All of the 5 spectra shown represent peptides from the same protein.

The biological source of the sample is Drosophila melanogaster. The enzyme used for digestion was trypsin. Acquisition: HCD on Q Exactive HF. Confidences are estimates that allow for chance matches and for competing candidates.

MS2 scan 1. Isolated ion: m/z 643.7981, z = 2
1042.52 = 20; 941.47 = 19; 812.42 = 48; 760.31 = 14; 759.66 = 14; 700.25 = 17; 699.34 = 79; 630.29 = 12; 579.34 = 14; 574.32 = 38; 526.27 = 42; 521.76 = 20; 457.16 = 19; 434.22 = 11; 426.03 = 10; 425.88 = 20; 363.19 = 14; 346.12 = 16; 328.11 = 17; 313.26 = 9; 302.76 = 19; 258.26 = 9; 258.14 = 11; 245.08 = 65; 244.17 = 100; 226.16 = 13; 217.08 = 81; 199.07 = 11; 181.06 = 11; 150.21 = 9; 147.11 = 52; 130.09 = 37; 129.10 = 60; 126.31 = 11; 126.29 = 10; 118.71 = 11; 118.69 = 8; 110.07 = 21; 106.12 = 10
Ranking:
- DETELHQASEK | 99%
Peak annotations: {"110.07": "imm H", "129.10": "y1-18", "130.09": "y1-17", "147.11": "y1", "217.08": "a2", "245.08": "b2", "258.14": "y2-18", "328.11": "b3-18", "346.12": "b3", "363.19": "y3", "434.22": "y4", "457.16": "b4-18", "521.76": "y9^2+", "699.34": "y6", "812.42": "y7", "941.47": "y8", "1042.52": "y9"}

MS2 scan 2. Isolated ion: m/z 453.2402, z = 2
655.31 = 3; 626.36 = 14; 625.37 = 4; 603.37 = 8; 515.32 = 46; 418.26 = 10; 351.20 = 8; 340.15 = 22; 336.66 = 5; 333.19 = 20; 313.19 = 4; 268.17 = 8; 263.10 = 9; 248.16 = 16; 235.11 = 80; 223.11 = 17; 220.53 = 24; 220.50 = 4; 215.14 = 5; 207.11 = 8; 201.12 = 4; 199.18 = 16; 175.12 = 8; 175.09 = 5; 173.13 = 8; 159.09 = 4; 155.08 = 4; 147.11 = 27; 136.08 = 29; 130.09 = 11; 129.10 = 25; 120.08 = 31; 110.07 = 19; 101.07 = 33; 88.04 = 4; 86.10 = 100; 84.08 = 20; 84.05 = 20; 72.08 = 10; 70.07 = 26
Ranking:
- DFQPGLTK | 99%
Peak annotations: {"70.07": "imm P", "84.05": "imm Q-17", "84.08": "imm K-17", "86.10": "imm L/I", "88.04": "a1", "101.07": "imm Q", "120.08": "imm F", "129.10": "y1-18", "130.09": "y1-17", "147.11": "y1", "155.08": "internal-PG", "201.12": "y4-17^2+", "215.14": "internal-LT", "235.11": "a2", "248.16": "y2", "263.10": "b2", "268.17": "internal-PGL", "313.19": "y6-18^2+", "418.26": "y4", "515.32": "y5", "625.37": "y6-18", "626.36": "y6-17"}

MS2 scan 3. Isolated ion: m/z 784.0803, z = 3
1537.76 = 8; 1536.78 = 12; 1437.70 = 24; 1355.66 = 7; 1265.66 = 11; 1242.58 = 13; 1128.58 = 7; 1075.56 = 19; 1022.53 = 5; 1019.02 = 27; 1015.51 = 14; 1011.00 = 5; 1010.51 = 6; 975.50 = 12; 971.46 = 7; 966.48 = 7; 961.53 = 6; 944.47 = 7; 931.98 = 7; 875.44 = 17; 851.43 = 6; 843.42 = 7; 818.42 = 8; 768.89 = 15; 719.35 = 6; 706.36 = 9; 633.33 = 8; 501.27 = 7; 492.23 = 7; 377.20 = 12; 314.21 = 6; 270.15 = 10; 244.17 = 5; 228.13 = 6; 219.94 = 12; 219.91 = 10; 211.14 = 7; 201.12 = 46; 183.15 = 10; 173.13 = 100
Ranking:
- SIISSLNVVGDHLATHTLDTEK | 99%
Peak annotations: {"173.13": "a2", "201.12": "b2", "228.13": "internal-LN", "314.21": "b3", "377.20": "y3", "492.23": "y4", "633.33": "y11^2+", "706.36": "y6", "719.35": "y13^2+", "768.89": "y14^2+", "818.42": "y15^2+", "843.42": "y7", "875.44": "y16^2+", "931.98": "y17^2+", "944.47": "y8", "975.50": "y18^2+", "1010.51": "y19-17^2+", "1015.51": "y9", "1019.02": "y19^2+", "1075.56": "y20^2+", "1265.66": "y11", "1437.70": "y13", "1536.78": "y14"}

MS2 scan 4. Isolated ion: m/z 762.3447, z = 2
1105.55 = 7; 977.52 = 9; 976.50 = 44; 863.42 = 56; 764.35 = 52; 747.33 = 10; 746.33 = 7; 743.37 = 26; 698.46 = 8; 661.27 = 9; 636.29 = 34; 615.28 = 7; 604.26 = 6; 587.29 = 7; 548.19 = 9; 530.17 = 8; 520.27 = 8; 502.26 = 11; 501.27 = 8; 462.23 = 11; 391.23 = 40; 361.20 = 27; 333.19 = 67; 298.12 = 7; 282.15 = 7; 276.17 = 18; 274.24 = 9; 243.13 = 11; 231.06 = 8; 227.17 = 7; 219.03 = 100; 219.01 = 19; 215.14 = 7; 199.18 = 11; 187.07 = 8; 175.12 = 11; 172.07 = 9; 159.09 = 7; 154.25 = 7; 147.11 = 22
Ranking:
- DDTSELVQSSGETR | 99%
Peak annotations: {"175.12": "y1", "231.06": "b2", "276.17": "y2", "462.23": "y4", "530.17": "b5-18", "548.19": "b5", "636.29": "y6", "661.27": "b6", "747.33": "y7-17", "764.35": "y7", "863.42": "y8", "976.50": "y9", "1105.55": "y10"}

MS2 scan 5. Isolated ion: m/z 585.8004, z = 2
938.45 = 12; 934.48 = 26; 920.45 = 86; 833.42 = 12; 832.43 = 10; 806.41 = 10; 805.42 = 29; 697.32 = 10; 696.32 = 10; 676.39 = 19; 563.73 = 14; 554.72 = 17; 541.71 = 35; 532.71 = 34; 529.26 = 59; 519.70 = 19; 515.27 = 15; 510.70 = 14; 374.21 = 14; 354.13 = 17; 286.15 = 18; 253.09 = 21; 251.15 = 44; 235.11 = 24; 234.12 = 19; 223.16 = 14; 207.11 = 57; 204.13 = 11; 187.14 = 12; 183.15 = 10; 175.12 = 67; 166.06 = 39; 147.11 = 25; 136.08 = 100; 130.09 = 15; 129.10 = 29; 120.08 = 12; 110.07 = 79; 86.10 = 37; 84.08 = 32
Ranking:
- IHDEGSLLMR | 99%
Peak annotations: {"86.10": "imm L/I", "110.07": "imm H", "175.12": "y1", "223.16": "a2", "251.15": "b2", "529.26": "y9^2+", "676.39": "y6", "805.42": "y7", "920.45": "y8"}

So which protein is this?
Muscle-specific protein 300 kDa (Msp300, M9MRD1).